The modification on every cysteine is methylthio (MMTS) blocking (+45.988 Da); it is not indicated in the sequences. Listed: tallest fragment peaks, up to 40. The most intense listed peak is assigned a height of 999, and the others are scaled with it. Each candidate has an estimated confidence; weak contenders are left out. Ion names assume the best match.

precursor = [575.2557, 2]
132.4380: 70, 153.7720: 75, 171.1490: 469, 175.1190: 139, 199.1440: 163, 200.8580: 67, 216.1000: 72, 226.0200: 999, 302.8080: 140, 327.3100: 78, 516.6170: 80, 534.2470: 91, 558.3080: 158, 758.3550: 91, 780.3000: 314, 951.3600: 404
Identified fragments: y1 +R at 175.12, y4 +PIC at 534.25, y6 +PC at 780.30, y8 +GN at 951.36, b2 +VV at 199.14, a2 at 171.15
Proposed peptides:
#1 VVGNPCPICR	0.90
Modified residues: only the fixed ones; Chemical formula: C46H80N14O12S4; Bond coverage: 4 of 9; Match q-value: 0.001; Protein match: Small ribosomal subunit protein mS40 (MRPS18B, Q9Y676); Protein's organism: Homo sapiens; Stretches of unproven order: G3-N4, P5-C6, P7-C9

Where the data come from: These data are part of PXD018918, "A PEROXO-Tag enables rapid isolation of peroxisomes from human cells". This one is from Homo sapiens. The study introduces a peroxisome-targeted 3XHA epitope tag (PEROXO-Tag) and an anti-HA immunoprecipitation workflow for rapid isolation of peroxisomes from HEK293T cells, characterised by proteomics. Sample conditions: strain: HEK293T; material: whole-cell lysate; extract: none (whole-cell digest); pool: Control-PEROXO and HA-PEROXO cells combined, high pH fractionated. Digestion enzyme: trypsin. Recorded on Q Exactive HF-X.